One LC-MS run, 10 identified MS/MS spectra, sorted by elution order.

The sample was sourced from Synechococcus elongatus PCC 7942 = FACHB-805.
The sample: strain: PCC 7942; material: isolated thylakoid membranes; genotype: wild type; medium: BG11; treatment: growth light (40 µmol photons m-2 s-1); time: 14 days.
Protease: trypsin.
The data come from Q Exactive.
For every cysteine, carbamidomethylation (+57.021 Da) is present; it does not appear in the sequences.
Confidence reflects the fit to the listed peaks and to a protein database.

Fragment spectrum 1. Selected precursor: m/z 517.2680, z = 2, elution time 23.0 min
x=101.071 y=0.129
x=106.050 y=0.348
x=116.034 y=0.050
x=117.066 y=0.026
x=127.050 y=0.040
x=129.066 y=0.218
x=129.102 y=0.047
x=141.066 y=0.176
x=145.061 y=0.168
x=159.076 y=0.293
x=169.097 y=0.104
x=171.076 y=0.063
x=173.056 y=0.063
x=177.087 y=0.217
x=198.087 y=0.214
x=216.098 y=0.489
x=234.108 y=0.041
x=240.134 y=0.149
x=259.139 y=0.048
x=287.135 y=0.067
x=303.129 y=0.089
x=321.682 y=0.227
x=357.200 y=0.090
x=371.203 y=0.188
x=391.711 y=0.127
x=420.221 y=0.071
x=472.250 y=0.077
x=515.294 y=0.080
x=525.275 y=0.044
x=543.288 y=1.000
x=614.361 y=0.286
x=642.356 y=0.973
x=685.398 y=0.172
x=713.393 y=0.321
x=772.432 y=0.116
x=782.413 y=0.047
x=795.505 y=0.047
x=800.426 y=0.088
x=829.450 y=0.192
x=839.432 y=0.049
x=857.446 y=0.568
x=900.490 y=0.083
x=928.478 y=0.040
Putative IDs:
* RVDTAVASGAS: 99%
Intensity explained: 88% | Order not shown by the fragments: R1-D3
Explained peaks:
543.288: b5
642.356: b6
857.446: b9
216.098: y3-H2O
106.050: y1
713.393: b7
159.076: y2-H2O
614.361: a6
321.682: b6²⁺
129.066: int. GA
177.087: y2
829.450: a9
371.203: b3
685.398: a7
145.061: int. SG
101.071: int. GA-CO
391.711: b8-H2O²⁺
772.432: a8
357.200: b7²⁺
303.129: y4-H2O
800.426: b8
900.490: a10
515.294: a5
472.250: b4
420.221: b9-H2O²⁺
287.135: int. ASGA
839.432: b9-H2O
782.413: b8-H2O
525.275: b5-H2O
234.108: y3
928.478: b10
127.050: int. SG-H2O
117.066: int. SG-CO

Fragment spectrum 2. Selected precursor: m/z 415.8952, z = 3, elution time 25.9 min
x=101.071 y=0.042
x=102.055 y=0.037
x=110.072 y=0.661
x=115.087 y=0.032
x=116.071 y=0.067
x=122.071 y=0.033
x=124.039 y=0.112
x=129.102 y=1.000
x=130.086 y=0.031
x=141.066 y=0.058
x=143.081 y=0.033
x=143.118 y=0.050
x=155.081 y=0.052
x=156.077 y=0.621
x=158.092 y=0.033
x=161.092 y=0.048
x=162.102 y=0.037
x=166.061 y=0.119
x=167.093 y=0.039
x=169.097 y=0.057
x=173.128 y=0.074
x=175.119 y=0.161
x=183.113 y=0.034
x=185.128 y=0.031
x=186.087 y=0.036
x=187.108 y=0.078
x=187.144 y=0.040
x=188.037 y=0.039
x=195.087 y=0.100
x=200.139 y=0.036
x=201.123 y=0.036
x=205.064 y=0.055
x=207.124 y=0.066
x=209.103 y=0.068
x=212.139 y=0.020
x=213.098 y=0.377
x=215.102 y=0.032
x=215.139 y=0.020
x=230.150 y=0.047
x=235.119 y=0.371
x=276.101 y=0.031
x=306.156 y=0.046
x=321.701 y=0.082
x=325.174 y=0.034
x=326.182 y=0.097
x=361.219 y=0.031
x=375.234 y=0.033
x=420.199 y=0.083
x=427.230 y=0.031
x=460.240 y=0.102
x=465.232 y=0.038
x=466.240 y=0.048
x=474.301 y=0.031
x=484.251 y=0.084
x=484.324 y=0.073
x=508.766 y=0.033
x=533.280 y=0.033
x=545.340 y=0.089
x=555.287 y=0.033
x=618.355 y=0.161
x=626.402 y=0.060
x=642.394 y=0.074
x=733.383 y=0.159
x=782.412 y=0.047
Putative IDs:
* TKPHANIGTIGH: 99%
Intensity explained: 38% | Order not shown by the fragments: T1-K2, A5-N6
Explained peaks:
110.072: immonium H
156.077: y1
213.098: y2
460.240: y9²⁺
195.087: y2-H2O
326.182: y3
484.251: y5
420.199: int. PHAN
466.240: y5-H2O
230.150: b2
782.412: y8
306.156: int. PHA
325.174: b6²⁺
533.280: int. PHANI
508.766: y10²⁺
427.230: y4
212.139: b2-H2O

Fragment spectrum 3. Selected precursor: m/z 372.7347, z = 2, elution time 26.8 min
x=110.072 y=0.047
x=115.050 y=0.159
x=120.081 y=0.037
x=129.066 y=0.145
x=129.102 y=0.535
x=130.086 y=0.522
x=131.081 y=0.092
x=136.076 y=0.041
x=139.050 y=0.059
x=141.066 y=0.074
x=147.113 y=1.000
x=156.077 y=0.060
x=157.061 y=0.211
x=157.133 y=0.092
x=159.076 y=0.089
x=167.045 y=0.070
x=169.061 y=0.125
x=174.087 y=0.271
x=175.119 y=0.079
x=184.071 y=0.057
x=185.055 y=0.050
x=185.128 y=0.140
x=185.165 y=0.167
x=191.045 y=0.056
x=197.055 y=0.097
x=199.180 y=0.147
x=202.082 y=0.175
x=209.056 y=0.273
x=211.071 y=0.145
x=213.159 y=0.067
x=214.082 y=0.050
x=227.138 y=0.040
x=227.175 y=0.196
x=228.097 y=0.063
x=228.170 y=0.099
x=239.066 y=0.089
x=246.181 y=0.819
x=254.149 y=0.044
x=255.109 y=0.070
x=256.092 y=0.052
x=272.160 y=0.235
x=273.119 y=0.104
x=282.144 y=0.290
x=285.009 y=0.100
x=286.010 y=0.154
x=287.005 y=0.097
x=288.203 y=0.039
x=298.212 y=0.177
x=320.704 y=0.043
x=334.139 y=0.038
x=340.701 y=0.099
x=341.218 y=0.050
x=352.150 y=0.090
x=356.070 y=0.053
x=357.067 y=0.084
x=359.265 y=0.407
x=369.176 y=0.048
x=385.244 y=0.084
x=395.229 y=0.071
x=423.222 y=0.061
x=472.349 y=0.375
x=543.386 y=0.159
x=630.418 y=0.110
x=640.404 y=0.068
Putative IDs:
* NSALIVK: 99%
Intensity explained: 67% | Order not shown by the fragments: none
Explained peaks:
147.113: y1
246.181: y2
129.102: y1-H2O
130.086: y1-NH3
359.265: y3
472.349: y4
174.087: a2
272.160: int. SAL
227.175: int. LI
298.212: int. ALI
202.082: b2
185.165: int. IV-CO
543.386: y5
199.180: int. LI-CO
185.128: int. AL
630.418: y6
273.119: b3
228.170: y2-H2O
131.081: int. SA-CO
157.133: int. AL-CO
159.076: int. SA
385.244: int. SALI
141.066: int. SA-H2O
255.109: b3-H2O
213.159: int. IV
184.071: b2-H2O
256.092: b3-NH3
185.055: b2-NH3
369.176: b4-NH3
254.149: int. SAL-H2O

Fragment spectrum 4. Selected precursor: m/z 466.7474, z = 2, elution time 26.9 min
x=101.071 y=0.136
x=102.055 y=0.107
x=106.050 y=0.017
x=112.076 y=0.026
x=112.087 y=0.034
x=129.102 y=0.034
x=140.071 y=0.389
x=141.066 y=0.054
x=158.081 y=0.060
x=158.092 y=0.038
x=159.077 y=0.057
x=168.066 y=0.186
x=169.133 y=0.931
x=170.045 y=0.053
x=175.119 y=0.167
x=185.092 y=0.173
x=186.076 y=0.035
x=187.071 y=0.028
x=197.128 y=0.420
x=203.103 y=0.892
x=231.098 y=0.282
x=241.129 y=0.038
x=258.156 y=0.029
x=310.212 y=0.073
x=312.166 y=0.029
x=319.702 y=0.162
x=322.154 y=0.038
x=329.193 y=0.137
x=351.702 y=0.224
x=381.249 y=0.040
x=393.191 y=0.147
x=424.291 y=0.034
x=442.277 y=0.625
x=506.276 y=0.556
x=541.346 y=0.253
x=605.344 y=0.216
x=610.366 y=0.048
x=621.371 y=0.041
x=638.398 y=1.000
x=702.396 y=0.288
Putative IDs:
* TEPVLAM[Oxidation]R: 99%
Intensity explained: 66% | Order not shown by the fragments: T1-E2
Explained peaks:
638.398: y6-CH4SO
203.103: a2
442.277: y4-CH4SO
506.276: y4
702.396: y6
231.098: b2
541.346: y5-CH4SO
351.702: y6²⁺
605.344: y5
175.119: y1
319.702: y6-CH4SO²⁺
393.191: y3
329.193: y3-CH4SO
102.055: immonium E
310.212: int. PVL
381.249: int. PVLA
322.154: y2
158.092: y1-NH3
112.087: immonium R-NH3
258.156: y2-CH4SO

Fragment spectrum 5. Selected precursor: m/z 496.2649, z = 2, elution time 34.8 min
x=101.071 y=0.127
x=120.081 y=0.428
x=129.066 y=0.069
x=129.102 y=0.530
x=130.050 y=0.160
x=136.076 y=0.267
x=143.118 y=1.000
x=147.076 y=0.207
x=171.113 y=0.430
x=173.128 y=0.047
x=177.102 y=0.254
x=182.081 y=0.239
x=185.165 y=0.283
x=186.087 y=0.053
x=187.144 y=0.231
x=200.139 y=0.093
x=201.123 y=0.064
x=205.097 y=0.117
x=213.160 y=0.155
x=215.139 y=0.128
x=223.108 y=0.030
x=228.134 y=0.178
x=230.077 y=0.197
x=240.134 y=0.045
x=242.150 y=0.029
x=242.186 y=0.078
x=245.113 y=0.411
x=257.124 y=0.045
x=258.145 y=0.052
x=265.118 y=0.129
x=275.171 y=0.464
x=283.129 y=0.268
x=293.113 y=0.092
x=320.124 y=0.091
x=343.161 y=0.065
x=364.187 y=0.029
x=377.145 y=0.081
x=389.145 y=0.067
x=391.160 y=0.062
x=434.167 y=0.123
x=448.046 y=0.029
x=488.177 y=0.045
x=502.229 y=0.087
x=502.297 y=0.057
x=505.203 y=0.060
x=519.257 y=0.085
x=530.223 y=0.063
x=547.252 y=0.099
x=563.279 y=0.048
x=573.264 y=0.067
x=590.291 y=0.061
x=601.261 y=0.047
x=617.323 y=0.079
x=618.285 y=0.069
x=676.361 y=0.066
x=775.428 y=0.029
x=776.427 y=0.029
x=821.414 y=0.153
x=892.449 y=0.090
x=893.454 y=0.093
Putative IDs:
* VAGFDNIKQ: 99%
Intensity explained: 47% | Order not shown by the fragments: N6-I7
Explained peaks:
143.118: a2
275.171: y2
171.113: b2
120.081: immonium F
147.076: y1
228.134: b3
130.050: y1-NH3
821.414: y7
101.071: immonium Q
434.167: int. GFDN
200.139: a3
893.454: y8 isotope
320.124: int. GFD
892.449: y8
377.145: int. FDN
617.323: y5
129.066: y1-H2O
343.161: int. DNI
391.160: int. AGFD
502.297: y4
258.145: y2-NH3

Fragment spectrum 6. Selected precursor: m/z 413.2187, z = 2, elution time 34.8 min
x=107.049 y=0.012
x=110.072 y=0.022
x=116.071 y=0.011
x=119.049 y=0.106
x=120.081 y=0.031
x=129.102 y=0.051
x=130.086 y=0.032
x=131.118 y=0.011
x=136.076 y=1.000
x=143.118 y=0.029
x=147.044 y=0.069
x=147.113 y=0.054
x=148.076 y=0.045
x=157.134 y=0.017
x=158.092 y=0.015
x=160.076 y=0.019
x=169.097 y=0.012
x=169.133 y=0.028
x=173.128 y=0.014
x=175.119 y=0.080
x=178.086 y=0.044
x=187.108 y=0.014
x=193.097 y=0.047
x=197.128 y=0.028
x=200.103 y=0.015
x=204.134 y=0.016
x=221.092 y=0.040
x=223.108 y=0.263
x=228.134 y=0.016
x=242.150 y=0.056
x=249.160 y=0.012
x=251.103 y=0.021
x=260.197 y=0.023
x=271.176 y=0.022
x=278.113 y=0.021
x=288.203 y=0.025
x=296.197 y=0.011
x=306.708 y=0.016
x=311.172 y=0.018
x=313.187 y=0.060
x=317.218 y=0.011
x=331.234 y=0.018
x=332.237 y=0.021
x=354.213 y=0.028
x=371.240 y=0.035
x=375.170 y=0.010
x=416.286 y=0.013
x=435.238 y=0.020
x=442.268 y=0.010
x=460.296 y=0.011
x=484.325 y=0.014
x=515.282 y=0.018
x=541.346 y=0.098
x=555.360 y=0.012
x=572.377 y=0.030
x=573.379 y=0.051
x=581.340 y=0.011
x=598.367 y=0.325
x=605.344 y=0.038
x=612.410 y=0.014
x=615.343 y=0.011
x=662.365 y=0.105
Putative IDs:
* YGGLM[Oxidation]IR: 90%
Intensity explained: 57% | Order not shown by the fragments: none
Explained peaks:
136.076: immonium Y
598.367: y6-CH4SO
662.365: y6
541.346: y5-CH4SO
175.119: y1
193.097: a2
221.092: b2
605.344: y5
371.240: y3-CH4SO
288.203: y2
271.176: y2-NH3
278.113: b3
435.238: y3
228.134: int. GGL
158.092: y1-NH3
484.325: y4-CH4SO
375.170: int. GGLM[Oxidation]

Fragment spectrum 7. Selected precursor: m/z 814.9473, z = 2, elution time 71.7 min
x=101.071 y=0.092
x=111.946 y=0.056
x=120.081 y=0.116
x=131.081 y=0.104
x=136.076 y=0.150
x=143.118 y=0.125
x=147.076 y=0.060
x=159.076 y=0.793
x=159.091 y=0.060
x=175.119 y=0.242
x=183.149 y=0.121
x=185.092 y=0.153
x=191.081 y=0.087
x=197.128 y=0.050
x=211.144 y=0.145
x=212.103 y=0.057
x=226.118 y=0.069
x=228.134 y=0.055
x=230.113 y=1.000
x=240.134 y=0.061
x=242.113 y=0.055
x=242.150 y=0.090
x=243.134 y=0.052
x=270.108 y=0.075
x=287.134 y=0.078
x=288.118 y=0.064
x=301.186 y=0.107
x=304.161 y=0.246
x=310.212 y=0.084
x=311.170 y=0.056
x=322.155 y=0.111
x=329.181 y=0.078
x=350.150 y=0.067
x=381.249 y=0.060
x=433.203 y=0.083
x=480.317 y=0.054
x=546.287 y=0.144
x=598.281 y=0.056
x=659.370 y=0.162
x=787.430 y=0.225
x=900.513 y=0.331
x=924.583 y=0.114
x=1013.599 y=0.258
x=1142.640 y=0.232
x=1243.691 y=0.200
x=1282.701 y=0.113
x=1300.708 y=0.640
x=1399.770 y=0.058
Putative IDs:
* TGAVGTELLQILEER: 99%
Intensity explained: 76% | Order not shown by the fragments: T1-G2
Explained peaks:
230.113: b3
159.076: b2
1300.708: y11
900.513: y7
1013.599: y8
304.161: y2
175.119: y1
1142.640: y9
787.430: y6
1243.691: y10
659.370: y5
546.287: y4
1282.701: y11-H2O
301.186: a4
131.081: a2
101.071: immonium Q
242.150: int. LQ
433.203: y3
287.134: y2-NH3
329.181: b4
270.108: int. GTE-H2O
288.118: int. GTE
1399.770: y12
212.103: b3-H2O
311.170: b4-H2O
598.281: b7-H2O
228.134: int. GAV
243.134: int. EL

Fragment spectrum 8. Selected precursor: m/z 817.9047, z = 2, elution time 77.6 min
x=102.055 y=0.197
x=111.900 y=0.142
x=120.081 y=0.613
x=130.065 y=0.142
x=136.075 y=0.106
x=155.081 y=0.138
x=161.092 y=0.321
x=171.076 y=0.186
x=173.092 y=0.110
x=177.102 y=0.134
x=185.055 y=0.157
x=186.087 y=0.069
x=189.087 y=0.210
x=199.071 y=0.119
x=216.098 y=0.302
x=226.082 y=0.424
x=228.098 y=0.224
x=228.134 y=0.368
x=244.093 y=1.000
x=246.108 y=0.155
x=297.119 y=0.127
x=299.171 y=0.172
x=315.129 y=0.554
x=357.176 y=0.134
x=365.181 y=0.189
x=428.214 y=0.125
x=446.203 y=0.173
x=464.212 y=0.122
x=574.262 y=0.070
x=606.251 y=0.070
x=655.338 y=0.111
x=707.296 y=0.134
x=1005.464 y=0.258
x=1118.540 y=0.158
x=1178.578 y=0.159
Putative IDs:
* TSGFAGADLANLINEAA: 90%
Intensity explained: 64% | Order not shown by the fragments: T1-S2, F4-A5, G6-D8, L9-N11, I13-E15
Explained peaks:
244.093: int. GAD
120.081: immonium F
315.129: int. NEA
161.092: y2
1005.464: b11
228.098: b3-H2O
189.087: b2
102.055: immonium E
171.076: b2-H2O
446.203: b5-H2O
299.171: int. LAN
1118.540: b12
246.108: b3
357.176: int. INE
707.296: b8
297.119: int. NEA-H2O
428.214: int. INEA
464.212: b5
574.262: b7-H2O

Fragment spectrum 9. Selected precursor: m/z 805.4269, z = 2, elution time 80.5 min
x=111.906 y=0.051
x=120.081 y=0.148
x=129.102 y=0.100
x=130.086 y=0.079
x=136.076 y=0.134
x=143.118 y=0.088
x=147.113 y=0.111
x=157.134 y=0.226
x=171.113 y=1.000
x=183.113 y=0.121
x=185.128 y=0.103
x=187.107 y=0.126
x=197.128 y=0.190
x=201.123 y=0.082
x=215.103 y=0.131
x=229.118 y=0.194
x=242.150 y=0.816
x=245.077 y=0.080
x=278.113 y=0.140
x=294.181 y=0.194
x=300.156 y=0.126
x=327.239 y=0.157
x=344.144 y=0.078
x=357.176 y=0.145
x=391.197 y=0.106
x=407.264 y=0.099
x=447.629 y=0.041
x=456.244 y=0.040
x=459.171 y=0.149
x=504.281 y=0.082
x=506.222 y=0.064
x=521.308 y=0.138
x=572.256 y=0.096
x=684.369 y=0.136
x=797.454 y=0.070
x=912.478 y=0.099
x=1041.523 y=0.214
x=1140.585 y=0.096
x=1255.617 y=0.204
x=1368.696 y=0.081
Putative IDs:
* IGAIDVEDIYNLFK: 99%
Intensity explained: 89% | Order not shown by the fragments: I1-G2
Explained peaks:
171.113: b2
242.150: b3
157.134: int. AI-CO
1041.523: y8
1255.617: y10
294.181: y2
229.118: int. ID
459.171: int. DVED
120.081: immonium F
357.176: int. GAID
278.113: int. YN
521.308: y4
684.369: y5
136.076: immonium Y
215.103: int. DV
187.107: int. DV-CO
300.156: int. AID
147.113: y1
391.197: int. IYN
185.128: int. AI
129.102: y1-H2O
912.478: y7
407.264: y3
1140.585: y9
143.118: a2
201.123: int. ID-CO
504.281: y4-NH3
1368.696: y11
245.077: int. ED
130.086: y1-NH3
344.144: int. DVE
797.454: y6
506.222: int. DIYN

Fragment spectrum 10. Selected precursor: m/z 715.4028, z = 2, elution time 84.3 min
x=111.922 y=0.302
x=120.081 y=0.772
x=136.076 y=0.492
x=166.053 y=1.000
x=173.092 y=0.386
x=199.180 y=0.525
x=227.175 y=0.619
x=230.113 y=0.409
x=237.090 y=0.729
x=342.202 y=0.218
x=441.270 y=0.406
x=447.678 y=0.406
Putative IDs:
* LIVDLIVEGGLAAM[Oxidation]: 90%
Intensity explained: 62% | Order not shown by the fragments: V3-D4, L5-A12
Explained peaks:
166.053: y1
237.090: y2
227.175: b2
199.180: a2
441.270: b4
173.092: y2-CH4SO
342.202: int. DLI